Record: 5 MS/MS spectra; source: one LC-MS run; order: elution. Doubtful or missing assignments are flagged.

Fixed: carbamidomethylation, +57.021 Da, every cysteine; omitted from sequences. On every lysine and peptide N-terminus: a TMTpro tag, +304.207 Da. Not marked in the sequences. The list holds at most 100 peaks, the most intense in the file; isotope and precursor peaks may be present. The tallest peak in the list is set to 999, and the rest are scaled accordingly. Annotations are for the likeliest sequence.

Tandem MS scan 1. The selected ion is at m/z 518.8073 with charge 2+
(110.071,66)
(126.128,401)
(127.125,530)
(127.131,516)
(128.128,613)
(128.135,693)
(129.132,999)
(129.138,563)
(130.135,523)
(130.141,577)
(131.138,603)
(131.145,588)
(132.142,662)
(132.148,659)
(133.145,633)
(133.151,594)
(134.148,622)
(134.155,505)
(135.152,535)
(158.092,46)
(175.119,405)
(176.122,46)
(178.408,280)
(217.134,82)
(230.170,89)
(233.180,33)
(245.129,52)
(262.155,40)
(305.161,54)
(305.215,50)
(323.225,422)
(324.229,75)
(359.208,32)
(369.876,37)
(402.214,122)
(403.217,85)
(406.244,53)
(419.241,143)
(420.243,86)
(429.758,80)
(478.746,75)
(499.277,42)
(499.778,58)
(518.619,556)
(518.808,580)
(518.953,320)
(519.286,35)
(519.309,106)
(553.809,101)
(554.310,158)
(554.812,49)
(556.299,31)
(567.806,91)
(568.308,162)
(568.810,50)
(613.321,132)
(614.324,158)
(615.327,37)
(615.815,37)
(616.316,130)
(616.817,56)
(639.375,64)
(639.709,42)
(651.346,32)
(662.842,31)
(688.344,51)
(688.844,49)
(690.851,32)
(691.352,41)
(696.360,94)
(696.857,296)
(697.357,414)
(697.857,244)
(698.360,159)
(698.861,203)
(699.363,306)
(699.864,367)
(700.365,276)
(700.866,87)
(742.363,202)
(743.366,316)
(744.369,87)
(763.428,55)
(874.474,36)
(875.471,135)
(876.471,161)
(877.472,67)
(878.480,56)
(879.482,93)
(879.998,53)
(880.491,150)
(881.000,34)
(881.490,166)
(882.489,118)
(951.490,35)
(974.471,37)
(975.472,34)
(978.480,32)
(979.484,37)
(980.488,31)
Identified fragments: nothing assigned
First choice: no peptide assigned

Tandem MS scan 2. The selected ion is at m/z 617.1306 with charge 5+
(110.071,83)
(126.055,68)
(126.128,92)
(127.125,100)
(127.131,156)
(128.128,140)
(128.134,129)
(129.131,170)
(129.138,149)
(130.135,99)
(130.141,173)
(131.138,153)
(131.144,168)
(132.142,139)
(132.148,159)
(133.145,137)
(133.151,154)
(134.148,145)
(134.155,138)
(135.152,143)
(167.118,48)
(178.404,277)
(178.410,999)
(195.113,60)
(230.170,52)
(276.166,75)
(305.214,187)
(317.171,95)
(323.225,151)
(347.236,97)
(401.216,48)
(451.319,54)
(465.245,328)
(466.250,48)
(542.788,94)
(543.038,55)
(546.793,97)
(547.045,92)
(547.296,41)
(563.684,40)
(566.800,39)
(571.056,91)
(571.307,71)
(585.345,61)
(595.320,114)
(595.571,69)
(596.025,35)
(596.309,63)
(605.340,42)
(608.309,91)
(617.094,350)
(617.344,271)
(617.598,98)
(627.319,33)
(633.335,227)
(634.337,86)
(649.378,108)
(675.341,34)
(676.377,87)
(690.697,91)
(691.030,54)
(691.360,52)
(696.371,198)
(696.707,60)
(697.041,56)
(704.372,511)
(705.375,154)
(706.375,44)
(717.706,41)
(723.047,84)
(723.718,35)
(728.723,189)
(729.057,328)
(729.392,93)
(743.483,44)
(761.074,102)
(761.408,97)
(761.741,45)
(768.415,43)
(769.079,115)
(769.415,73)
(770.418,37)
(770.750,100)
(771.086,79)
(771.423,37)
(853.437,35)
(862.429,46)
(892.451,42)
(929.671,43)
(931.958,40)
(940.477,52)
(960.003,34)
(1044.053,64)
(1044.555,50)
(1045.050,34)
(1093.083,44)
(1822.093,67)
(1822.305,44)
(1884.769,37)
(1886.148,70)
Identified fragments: nothing assigned
First choice: not identified

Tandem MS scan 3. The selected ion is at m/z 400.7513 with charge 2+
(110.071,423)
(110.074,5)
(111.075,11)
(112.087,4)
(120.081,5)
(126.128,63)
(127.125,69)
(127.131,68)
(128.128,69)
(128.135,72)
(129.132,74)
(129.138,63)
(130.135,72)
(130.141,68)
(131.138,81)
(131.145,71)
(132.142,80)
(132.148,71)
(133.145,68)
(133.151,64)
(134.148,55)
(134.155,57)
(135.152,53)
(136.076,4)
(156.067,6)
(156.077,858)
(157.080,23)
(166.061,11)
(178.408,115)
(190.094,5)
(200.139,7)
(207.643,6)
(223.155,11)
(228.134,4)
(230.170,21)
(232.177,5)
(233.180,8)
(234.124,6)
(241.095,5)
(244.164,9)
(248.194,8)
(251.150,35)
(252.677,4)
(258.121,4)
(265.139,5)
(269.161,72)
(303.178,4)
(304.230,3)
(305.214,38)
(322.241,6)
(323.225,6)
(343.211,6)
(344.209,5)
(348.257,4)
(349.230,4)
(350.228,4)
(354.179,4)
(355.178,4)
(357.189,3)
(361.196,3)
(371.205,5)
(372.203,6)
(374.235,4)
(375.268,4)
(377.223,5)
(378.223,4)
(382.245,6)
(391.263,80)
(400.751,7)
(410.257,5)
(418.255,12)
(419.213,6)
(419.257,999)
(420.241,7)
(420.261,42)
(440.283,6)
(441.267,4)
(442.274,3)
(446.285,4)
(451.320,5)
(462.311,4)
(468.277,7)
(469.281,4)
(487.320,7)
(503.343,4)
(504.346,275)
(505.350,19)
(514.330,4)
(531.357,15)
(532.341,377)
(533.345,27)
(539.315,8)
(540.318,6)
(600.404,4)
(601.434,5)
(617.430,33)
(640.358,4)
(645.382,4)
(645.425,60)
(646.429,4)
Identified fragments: nothing assigned
First choice: not identified

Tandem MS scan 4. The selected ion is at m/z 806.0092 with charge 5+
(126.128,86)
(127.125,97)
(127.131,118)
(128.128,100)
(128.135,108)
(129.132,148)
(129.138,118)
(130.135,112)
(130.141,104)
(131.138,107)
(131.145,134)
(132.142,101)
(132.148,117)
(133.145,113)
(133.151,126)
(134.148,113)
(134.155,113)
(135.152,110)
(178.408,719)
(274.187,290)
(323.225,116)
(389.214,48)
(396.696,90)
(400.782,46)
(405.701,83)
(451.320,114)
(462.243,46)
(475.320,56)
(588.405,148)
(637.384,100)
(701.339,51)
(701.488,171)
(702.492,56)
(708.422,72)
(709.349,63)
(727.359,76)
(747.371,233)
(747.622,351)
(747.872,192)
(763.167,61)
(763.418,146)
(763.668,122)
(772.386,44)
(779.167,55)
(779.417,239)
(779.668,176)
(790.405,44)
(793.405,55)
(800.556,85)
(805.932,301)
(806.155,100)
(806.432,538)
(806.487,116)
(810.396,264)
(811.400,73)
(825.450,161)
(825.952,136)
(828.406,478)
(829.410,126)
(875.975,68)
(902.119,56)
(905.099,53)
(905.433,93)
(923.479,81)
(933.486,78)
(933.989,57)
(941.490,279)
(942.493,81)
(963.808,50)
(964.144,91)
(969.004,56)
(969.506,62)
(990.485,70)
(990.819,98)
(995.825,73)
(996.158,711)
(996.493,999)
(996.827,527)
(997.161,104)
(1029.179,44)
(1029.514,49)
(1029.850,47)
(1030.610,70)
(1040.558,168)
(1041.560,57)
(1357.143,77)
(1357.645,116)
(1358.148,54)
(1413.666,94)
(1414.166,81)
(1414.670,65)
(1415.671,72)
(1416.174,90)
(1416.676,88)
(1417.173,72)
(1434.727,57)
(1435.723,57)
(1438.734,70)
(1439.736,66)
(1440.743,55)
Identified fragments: nothing assigned
First choice: no peptide assigned

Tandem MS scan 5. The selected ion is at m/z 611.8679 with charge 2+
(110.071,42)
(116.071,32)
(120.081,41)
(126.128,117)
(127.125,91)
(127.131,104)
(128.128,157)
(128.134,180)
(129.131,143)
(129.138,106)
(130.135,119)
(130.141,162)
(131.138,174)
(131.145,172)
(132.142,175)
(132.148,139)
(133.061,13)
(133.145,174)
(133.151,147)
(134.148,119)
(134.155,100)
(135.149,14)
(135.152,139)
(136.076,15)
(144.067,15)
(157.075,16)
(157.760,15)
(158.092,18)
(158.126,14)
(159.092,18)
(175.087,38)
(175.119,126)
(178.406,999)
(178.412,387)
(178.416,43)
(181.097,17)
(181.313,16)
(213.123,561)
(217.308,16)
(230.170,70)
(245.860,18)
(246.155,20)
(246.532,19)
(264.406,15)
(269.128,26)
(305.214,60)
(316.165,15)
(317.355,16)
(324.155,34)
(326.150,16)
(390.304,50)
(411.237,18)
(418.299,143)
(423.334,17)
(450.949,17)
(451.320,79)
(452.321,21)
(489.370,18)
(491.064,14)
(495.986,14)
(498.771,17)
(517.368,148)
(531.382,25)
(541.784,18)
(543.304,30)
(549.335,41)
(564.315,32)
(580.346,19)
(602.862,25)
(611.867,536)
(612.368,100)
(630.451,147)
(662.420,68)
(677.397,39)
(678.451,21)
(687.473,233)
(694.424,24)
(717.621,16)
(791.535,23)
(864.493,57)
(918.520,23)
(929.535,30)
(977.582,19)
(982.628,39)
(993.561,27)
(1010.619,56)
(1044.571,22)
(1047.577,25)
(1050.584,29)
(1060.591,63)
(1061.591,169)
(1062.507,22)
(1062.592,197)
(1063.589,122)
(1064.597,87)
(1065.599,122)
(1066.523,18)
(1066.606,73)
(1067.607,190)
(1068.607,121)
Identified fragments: nothing assigned
First choice: unknown

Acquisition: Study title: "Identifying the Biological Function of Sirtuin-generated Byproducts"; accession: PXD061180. This one is from Homo sapiens. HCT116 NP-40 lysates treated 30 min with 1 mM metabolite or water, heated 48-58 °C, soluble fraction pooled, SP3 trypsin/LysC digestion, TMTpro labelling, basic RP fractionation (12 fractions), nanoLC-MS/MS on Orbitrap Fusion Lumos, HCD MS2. Sample conditions: strain: HCT116; material: cell lysate; extract: soluble fraction after 48-58 °C heat gradient; multiplexed treatments: water control, O-acetyl-ADP-ribose, ADP-ribose, nicotinamide, NAD, AMP (1 mM each). Digestion enzyme: trypsin. Spectra were recorded on Orbitrap Fusion Lumos using HCD fragmentation.